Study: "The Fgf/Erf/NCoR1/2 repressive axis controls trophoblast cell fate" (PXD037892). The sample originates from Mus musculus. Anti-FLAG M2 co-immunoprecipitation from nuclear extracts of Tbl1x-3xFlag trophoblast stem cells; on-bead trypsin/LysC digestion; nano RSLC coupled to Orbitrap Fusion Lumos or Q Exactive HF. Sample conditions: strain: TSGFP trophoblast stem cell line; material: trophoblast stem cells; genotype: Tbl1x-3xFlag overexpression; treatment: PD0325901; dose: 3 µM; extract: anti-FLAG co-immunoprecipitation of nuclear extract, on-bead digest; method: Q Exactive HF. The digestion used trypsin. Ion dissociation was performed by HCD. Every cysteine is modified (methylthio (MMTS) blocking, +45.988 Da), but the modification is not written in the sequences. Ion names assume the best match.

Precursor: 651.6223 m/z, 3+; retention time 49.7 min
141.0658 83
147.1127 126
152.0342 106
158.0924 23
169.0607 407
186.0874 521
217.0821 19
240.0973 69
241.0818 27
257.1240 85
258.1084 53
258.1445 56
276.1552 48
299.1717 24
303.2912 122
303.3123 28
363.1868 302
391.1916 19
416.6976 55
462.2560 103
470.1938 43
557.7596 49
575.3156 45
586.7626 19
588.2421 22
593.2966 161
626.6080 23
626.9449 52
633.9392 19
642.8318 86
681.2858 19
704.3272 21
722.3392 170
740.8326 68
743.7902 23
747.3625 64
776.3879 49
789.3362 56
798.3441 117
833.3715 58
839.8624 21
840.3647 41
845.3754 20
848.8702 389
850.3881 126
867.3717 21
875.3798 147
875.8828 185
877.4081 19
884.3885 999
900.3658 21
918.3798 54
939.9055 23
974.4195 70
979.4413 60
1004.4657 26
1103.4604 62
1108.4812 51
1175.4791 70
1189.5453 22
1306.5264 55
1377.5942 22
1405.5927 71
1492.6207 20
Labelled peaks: y1 = 147.11 | y2 = 276.16 | y3 = 363.19 | y4 = 462.26 | y5 = 593.30 | y6 = 722.34 | y8 = 979.44 | y9 = 1108.48 | y12(2+) = 740.83 | y13(2+) = 798.34 | y14(2+) = 848.87 | y15(2+) = 884.39 | b2 = 186.09 | b3 = 257.12 | b8 = 845.38 | b9 = 974.42 | b10 = 1103.46 | y2-H2O = 258.14 | y6-H2O = 704.33 | y7-NH3 = 833.37 | y7-H2O(2+) = 416.70 | y13-H2O(2+) = 789.34 | y14-H2O(2+) = 839.86 | y14-NH3(2+) = 840.36 | y15-H2O(2+) = 875.38 | y15-NH3(2+) = 875.88 | y16-NH3(2+) = 939.91 | b2-NH3 = 169.06 | b3-NH3 = 240.10 | a2 = 158.09 | int. TD = 217.08 | int. EQ = 258.11
Proposed sequence: GQATDRSEEEQEMVSEK
Certainty: 99%
Mass error: +1.1 ppm
Bonds covered: 13 of 16
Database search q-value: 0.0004
From protein: NEDD4-binding protein 2-like 2 (N4bp2, F8VQG7)
Protein positions: 612-628
Taxon: Mus musculus
Observed mass: 1951.845 Da